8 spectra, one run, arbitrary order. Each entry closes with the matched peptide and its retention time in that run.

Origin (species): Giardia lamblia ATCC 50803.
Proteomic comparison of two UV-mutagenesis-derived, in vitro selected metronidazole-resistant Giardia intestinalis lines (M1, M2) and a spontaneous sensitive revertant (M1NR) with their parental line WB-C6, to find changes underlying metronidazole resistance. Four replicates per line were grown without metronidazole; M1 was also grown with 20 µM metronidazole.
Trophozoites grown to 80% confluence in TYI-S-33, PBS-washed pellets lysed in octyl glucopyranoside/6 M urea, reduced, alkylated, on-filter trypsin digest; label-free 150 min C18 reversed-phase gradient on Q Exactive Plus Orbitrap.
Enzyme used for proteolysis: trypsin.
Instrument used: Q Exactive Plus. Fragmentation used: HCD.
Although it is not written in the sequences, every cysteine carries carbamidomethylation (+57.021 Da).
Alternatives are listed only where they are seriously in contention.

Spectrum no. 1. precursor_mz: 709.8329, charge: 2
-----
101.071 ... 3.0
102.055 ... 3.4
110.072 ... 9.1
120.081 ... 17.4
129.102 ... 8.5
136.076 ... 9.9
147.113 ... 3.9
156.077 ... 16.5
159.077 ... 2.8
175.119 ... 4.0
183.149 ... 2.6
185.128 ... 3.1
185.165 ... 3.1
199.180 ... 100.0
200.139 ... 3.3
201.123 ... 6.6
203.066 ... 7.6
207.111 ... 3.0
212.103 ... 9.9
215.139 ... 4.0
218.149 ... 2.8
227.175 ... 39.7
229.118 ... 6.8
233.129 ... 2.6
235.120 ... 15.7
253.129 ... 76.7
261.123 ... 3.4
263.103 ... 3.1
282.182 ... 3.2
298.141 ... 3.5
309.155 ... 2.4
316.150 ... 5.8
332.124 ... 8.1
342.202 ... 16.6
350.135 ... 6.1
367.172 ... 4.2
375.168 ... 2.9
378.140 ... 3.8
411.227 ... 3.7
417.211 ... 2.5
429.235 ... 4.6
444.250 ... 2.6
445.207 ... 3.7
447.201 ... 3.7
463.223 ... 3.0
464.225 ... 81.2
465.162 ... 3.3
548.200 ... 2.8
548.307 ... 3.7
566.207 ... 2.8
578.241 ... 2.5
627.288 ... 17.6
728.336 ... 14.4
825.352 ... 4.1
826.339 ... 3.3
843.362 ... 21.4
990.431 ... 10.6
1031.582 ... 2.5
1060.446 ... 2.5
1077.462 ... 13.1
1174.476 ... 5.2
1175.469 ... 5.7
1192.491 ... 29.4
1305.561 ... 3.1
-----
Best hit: LLDSFDTYPNPH
Confidence in the match: confident, 99%
Ion assignments: 199.180 is a2; 464.225 is y4; 253.129 is y2; 227.175 is b2; 1192.491 is y10; 843.362 is y7; 627.288 is y5; 120.081 is F immonium; 342.202 is b3; 156.077 is y1; 235.120 is y2-H2O; 728.336 is y6; 1077.462 is y9; 990.431 is y8; 136.076 is Y immonium; 212.103 is internal PN; 110.072 is H immonium; 332.124 is internal DSF-H2O; 203.066 is internal DS; 229.118 is internal LD; 201.123 is internal LD-CO; 350.135 is internal DSF; 316.150 is internal LDS; 1175.469 is y10-NH3; 1174.476 is y10-H2O; 429.235 is b4; 367.172 is y3; 825.352 is y7-H2O; 411.227 is b4-H2O; 447.201 is y4-NH3; 298.141 is internal LDS-H2O; 261.123 is internal YP; 465.162 is internal DSFD; 826.339 is y7-NH3; 263.103 is internal FD; 375.168 is internal YPN; 233.129 is internal YP-CO; 309.155 is internal PNP
Recorded at 69.3 min

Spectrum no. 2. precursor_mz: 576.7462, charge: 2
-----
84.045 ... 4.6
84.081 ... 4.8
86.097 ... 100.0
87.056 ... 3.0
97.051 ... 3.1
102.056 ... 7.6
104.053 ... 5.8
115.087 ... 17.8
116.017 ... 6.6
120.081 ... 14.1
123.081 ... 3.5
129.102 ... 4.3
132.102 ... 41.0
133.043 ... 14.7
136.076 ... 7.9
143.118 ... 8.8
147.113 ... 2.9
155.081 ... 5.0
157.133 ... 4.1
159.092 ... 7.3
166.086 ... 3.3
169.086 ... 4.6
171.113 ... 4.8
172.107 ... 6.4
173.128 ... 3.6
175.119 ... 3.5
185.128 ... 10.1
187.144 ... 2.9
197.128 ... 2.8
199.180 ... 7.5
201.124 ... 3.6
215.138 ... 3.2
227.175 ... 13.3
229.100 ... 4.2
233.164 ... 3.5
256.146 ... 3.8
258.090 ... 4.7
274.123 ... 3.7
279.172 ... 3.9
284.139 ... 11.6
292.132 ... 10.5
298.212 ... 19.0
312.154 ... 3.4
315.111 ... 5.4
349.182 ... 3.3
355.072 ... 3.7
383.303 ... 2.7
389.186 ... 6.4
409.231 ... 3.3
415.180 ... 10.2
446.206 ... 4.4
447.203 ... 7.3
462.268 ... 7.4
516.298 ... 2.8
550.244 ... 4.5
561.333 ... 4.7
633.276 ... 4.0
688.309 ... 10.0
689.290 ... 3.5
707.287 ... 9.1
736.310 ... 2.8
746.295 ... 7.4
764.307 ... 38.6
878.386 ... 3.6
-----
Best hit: MPWYEGPCL
Confidence in the match: confident, 99%
Ion assignments: 86.097 is L/I immonium; 132.102 is y1; 764.307 is b6; 133.043 is C(cam) immonium; 284.139 is internal PW; 292.132 is y2; 415.180 is b3; 707.287 is b5; 136.076 is Y immonium; 102.056 is E immonium; 746.295 is b6-H2O; 159.092 is W immonium; 447.203 is internal PWY; 389.186 is y3; 104.053 is M immonium; 315.111 is internal GPC; 155.081 is internal GP; 258.090 is internal PC; 84.045 is E-H2O immonium; 446.206 is y4; 229.100 is b2; 256.146 is internal PW-CO; 274.123 is y2-H2O; 736.310 is a6
Recorded at 97.2 min

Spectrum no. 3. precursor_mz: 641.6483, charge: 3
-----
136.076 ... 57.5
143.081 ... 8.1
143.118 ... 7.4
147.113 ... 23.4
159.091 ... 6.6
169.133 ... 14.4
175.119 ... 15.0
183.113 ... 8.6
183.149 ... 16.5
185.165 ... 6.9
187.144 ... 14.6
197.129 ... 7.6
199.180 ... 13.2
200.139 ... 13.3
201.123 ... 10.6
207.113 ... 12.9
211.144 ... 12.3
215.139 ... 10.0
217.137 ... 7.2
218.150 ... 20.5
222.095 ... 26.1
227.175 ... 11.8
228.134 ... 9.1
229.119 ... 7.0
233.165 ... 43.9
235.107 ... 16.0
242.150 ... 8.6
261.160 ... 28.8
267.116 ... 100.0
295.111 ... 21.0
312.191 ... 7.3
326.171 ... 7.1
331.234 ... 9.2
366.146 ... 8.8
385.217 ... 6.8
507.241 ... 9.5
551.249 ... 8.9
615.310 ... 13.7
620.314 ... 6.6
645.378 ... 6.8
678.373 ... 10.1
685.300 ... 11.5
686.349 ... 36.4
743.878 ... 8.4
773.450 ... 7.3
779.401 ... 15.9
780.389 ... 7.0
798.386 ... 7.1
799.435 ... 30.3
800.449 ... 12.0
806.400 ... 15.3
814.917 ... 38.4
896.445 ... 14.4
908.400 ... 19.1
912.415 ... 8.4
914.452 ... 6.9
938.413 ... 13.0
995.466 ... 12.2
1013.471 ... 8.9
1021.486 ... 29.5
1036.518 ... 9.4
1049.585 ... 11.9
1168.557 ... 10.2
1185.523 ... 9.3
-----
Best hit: MYAADQGHYEIAELLAK
Confidence in the match: confident, 99%
Ion assignments: 267.116 is a2; 136.076 is Y immonium; 814.917 is y15²⁺; 147.113 is y1; 295.111 is b2; 218.150 is y2; 779.401 is y14²⁺; 806.400 is y15-NH3²⁺; 896.445 is y16²⁺; 200.139 is y2-H2O; 1049.585 is y9; 201.123 is y2-NH3; 331.234 is y3; 366.146 is b3; 743.878 is y13²⁺
Recorded at 79.4 min

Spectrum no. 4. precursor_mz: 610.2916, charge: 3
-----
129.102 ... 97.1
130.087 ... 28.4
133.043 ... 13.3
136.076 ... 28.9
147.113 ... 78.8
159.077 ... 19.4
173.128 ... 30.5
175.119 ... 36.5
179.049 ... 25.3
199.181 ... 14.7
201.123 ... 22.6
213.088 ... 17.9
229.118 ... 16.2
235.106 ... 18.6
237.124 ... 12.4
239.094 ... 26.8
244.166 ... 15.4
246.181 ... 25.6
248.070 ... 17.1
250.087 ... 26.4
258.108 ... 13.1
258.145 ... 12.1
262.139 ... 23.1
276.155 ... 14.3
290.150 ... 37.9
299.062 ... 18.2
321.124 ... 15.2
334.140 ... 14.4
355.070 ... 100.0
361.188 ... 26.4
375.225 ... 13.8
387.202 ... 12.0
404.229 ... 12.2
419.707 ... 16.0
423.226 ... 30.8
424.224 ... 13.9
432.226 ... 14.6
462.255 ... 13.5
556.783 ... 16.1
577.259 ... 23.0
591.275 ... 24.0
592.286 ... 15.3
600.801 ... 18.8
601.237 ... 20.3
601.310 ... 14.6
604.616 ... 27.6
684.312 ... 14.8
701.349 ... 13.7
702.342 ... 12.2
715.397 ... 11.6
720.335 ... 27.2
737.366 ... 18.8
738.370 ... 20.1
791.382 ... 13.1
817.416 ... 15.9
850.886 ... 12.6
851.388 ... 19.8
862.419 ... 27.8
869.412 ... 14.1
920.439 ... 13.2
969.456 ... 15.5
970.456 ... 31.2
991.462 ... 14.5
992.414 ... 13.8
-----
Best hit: KGTEAVDHEADVDSEVK
Confidence in the match: confident, 99%
Ion assignments: 129.102 is y1-H2O; 147.113 is y1; 130.087 is y1-NH3; 862.419 is y8; 604.616 is precursor-NH3³⁺; 246.181 is y2; 577.259 is b11²⁺; 851.388 is y16²⁺+i; 419.707 is b8²⁺; 684.312 is b13²⁺; 991.462 is y9; 375.225 is y3; 701.349 is b7; 462.255 is y4; 791.382 is y7; 850.886 is y16²⁺
Recorded at 26.4 min

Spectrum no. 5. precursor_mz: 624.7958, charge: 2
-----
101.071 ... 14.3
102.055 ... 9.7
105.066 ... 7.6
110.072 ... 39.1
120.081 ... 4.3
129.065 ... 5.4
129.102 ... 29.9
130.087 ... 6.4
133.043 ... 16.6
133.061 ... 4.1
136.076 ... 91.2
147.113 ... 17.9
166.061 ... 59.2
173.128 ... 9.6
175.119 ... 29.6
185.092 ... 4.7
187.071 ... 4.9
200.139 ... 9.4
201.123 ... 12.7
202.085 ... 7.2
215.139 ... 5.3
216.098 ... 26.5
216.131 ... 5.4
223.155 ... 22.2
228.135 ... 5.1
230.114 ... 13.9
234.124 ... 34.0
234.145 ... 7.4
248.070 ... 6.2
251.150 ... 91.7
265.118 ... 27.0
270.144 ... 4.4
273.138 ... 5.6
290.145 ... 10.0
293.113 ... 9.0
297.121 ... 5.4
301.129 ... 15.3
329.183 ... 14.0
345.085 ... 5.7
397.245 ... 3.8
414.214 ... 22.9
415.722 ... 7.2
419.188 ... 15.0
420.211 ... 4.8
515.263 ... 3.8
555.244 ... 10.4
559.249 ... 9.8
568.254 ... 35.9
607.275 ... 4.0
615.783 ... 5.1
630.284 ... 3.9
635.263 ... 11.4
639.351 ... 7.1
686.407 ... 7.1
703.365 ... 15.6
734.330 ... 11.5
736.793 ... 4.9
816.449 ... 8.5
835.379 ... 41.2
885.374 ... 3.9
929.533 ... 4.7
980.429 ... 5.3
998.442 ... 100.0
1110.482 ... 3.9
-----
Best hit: IHYTVTDEDR
Confidence in the match: confident, 99%
Ion assignments: 998.442 is y8; 251.150 is b2; 136.076 is Y immonium; 835.379 is y7; 110.072 is H immonium; 568.254 is y9²⁺; 175.119 is y1; 265.118 is internal YT; 414.214 is b3; 223.155 is a2; 301.129 is internal HY; 419.188 is y3; 201.123 is internal TV; 734.330 is y6; 635.263 is y5; 290.145 is y2; 559.249 is y9-H2O²⁺; 102.055 is E immonium; 173.128 is internal TV-CO; 980.429 is y8-H2O; 515.263 is b4
Recorded at 27.5 min

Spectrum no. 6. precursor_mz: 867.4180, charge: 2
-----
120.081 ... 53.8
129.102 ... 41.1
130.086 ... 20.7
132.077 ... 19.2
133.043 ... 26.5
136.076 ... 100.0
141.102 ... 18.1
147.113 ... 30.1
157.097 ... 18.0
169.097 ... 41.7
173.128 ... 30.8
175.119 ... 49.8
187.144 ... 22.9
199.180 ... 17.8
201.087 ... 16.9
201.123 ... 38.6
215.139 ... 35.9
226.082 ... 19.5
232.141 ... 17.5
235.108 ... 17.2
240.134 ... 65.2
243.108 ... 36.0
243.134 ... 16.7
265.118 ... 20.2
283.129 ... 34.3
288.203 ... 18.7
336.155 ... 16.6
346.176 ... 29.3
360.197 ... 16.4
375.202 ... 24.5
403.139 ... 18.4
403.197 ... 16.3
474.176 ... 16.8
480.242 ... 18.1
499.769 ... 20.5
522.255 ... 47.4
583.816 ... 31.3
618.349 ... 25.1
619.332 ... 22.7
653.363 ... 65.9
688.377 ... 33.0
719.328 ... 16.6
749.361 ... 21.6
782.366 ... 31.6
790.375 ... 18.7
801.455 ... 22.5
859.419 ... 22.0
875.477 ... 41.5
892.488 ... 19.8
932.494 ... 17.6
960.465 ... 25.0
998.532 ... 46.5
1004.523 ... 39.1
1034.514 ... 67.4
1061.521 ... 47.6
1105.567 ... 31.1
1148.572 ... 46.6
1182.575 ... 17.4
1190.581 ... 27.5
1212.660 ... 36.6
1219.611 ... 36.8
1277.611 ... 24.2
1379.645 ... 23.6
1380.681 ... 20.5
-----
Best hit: LGPSCNTEGSIAQMIR
Confidence in the match: confident, 99%
Ion assignments: 175.119 is y1; 875.477 is y8; 1004.523 is y9; 1219.611 is y11; 782.366 is y14²⁺; 1105.567 is y10; 133.043 is C(cam) immonium; 1379.645 is y12; 288.203 is y2
Recorded at 71.3 min

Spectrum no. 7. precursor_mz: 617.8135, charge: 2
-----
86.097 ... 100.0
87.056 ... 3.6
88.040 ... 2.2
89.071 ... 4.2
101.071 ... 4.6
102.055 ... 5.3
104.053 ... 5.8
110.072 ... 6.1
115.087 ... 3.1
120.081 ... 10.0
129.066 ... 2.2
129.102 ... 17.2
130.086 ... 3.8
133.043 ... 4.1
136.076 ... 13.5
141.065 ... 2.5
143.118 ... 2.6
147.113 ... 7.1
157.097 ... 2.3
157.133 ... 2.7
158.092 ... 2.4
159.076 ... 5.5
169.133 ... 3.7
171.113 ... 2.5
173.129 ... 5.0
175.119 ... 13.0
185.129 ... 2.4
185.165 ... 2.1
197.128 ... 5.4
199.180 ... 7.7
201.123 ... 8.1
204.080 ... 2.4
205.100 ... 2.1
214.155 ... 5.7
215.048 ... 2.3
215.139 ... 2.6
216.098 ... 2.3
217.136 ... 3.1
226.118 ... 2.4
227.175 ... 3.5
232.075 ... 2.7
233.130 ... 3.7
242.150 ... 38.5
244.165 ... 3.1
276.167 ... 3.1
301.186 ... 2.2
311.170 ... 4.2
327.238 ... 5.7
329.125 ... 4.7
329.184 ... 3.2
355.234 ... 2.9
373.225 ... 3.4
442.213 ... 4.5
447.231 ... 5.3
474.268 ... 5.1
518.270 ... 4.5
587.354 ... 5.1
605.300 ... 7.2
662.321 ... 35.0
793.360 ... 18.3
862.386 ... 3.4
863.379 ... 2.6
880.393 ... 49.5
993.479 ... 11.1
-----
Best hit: AGIISMGSAGNTR
Confidence in the match: confident, 99%
Ion assignments: 86.097 is L/I immonium; 880.393 is y9; 242.150 is b3; 662.321 is y7; 793.360 is y8; 175.119 is y1; 993.479 is y10; 201.123 is internal IS; 199.180 is internal II-CO; 605.300 is y6; 104.053 is M immonium; 327.238 is a4; 214.155 is a3; 159.076 is internal SA; 447.231 is y4; 173.129 is internal IS-CO; 101.071 is a2; 518.270 is y5; 87.056 is N immonium; 227.175 is internal II; 862.386 is y9-H2O; 276.167 is y2; 355.234 is b4; 143.118 is internal GI-CO; 171.113 is internal GI; 141.065 is internal SA-H2O; 158.092 is y1-NH3; 216.098 is internal NT; 129.066 is b2
Recorded at 44.6 min

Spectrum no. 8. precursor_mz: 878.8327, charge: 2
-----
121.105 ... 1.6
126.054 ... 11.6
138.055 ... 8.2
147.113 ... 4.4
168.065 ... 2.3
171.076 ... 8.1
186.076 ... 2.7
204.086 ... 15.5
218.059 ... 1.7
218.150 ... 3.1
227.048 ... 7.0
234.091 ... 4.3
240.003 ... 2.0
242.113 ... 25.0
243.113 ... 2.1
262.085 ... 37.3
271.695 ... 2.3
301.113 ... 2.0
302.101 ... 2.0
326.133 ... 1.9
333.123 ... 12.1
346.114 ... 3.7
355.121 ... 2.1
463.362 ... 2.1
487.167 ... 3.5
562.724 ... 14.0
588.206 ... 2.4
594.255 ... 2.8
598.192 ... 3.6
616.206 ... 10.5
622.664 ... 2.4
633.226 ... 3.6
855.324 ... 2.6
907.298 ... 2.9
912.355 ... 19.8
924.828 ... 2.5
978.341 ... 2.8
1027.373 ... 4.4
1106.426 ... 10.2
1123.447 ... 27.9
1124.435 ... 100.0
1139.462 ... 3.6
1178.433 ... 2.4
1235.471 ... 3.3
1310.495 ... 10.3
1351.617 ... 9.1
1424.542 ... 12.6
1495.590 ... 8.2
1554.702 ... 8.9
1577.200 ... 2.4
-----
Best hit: TCANGEPN[+0.9840]GCTSCEAK
Confidence in the match: confident, 99%
Ion assignments: 1124.435 is y10; 262.085 is b2; 912.355 is y8; 562.724 is y10²⁺; 1424.542 is y13; 333.123 is b3; 616.206 is b6-NH3; 1310.495 is y12; 1106.426 is y10-H2O; 1495.590 is y14; 147.113 is y1; 1027.373 is y9; 234.091 is a2; 633.226 is b6; 1235.471 is y11-H2O; 218.150 is y2; 594.255 is y5; 855.324 is y7; 301.113 is internal NGE; 218.059 is internal GC
Recorded at 17.8 min